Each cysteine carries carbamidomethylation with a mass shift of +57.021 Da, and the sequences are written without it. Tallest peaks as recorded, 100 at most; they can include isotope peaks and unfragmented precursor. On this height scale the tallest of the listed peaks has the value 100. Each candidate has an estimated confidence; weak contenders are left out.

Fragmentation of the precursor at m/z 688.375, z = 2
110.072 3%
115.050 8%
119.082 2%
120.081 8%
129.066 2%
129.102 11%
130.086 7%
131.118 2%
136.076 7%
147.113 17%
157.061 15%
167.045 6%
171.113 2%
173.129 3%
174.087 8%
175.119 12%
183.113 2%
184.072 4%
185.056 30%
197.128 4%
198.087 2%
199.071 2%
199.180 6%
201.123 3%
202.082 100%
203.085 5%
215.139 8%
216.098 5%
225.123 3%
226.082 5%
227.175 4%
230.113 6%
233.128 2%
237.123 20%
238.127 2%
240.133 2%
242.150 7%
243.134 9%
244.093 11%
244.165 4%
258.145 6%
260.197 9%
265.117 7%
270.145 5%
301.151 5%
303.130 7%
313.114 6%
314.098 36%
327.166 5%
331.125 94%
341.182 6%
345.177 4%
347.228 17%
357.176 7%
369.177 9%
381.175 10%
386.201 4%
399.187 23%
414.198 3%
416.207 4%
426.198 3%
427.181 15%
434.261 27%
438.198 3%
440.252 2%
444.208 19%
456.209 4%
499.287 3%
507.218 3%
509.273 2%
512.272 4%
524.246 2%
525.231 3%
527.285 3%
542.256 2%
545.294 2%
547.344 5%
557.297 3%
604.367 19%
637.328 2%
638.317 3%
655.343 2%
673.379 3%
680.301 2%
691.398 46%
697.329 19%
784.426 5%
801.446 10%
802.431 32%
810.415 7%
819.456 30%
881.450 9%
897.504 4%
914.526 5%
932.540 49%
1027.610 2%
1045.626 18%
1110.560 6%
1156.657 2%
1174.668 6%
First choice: SNELLQSGLSSLK [near certain, 99%]
Mods: none
Formula: C58H102N16O22
Explained intensity: 73%
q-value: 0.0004
Measured neutral mass: 1374.735 Da
Assignments:
* 202.082 = b_2
* 331.125 = b_3
* 932.540 = y_9
* 691.398 = y_7
* 314.098 = b_3-NH3
* 802.431 = y_8-NH3
* 819.456 = y_8
* 185.056 = b_2-NH3
* 434.261 = y_4
* 604.367 = y_6
* 444.208 = b_4
* 1045.626 = y_10
* 147.113 = y_1
* 347.228 = y_3
* 427.181 = b_4-NH3
* 244.093 = internal NE
* 129.102 = y_1-H2O
* 801.446 = y_8-H2O
* 260.197 = y_2
* 243.134 = internal EL
* 215.139 = internal EL-CO
* 174.087 = a_2
* 242.150 = internal LQ
* 357.176 = internal NEL
* 130.086 = y_1-NH3
* 303.130 = a_3
* 1174.668 = y_11
* 258.145 = internal SGL
* 199.180 = internal LL-CO
* 313.114 = b_3-H2O
* 216.098 = internal QS
* 547.344 = y_5
* 203.085 = b_2 iso1
* 914.526 = y_9-H2O
* 226.082 = internal NE-H2O
* 345.177 = internal SGLS
* 184.072 = b_2-H2O
* 386.201 = internal LQSG
* 227.175 = internal LL
* 201.123 = internal LS
* 426.198 = b_4-H2O
* 225.123 = internal EL-H2O
* 173.129 = internal LS-CO
* 557.297 = b_5
* 1156.657 = y_11-H2O
* 171.113 = internal GL
* 198.087 = internal QS-H2O
* 1027.610 = y_10-H2O
* 183.113 = internal LS-H2O
* 240.133 = internal SGL-H2O

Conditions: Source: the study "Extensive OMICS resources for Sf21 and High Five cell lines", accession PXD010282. Species in the dataset: Spodoptera frugiperda and Trichoplusia ni. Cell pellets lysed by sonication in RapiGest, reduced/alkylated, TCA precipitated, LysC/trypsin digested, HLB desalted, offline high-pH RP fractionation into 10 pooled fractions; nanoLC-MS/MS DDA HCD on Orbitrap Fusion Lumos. Sample details: strain: Sf21; material: cells; extract: tryptic peptides, high pH reversed-phase prefractionated; method: MaxQuant Andromeda peak list, HCD FTMS. Proteolysis was carried out with trypsin. Processing: isotope clusters collapsed and converted to charge 1; other peaks left as measured.